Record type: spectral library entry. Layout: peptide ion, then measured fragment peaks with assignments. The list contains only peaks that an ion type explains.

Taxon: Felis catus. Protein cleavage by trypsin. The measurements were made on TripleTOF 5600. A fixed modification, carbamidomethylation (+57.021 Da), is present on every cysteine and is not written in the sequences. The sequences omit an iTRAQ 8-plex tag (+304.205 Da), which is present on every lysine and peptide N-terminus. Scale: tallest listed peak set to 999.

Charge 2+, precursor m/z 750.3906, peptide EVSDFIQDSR
(175.118 219) y1;
(262.152 999) y2;
(305.213 251) whole tag;
(434.262 485) b1;
(533.324 153) b2;
(735.372 218) b4;
(741.380 152) precursor-18^2;
(765.389 218) y6;
(882.461 208) b5;
(967.433 322) y8;
(995.534 216) b6;
(1066.518 485) y9;
(1238.625 382) b8
Confidence: 0.99